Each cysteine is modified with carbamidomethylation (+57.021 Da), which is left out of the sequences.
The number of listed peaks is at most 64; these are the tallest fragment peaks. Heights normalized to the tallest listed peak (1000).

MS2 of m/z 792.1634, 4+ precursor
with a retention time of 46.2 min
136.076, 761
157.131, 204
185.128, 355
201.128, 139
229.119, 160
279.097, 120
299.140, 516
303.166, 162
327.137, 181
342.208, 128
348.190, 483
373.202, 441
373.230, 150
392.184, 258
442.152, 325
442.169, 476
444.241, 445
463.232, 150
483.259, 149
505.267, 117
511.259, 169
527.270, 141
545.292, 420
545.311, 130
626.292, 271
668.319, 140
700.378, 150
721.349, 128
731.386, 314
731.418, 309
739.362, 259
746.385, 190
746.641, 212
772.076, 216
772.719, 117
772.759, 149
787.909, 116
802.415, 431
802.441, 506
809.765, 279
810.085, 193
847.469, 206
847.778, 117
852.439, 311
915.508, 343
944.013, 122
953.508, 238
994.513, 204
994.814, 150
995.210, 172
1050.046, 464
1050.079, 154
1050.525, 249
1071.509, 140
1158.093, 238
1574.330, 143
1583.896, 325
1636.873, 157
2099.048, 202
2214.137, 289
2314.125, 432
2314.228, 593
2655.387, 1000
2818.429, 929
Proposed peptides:
* ALYYDLITNPDIHSTYKELLASVTAPEK (99%)
Modifications: none; Formula: C145H225N33O46; Precursor error: -1.2 ppm; Intensity explained: 64%; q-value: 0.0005; Protein: Pigment epithelium-derived factor (Serpinf1, P97298); Location: 106-133; Organism: Mus musculus; Precursor neutral mass: 3164.624 Da
Explained peaks:
136.076: Y immonium
157.131: a(2)
185.128: b(2)
229.119: internal-DL
279.097: internal-YD
348.190: b(3)
373.202: y(3)
392.184: internal-YDL
444.241: y(4)
463.232: internal-PDIH
483.259: a(4)
505.267: internal-YDLI
511.259: b(4)
545.292: y(5)
626.292: b(5)
700.378: y(19)^3+
721.349: b(6)-18
731.386: y(7)
739.362: b(6)
772.076: y(21)^3+
787.909: parent-17^4+
802.441: y(8)
809.765: y(22)^3+
847.469: y(23)^3+
852.439: b(7)
915.508: y(9)
944.013: y(17)^2+
953.508: b(8)
994.513: y(26)^3+
1050.046: y(19)^2+
1050.525: b(9)-17
1636.873: y(15)
2314.228: y(21)
2655.387: y(24)
2818.429: y(25)

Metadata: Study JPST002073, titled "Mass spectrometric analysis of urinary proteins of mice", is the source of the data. Material from Mus musculus was analysed. The sample: material: urine. For digestion, trypsin was used. MS instrument: TripleTOF 5600.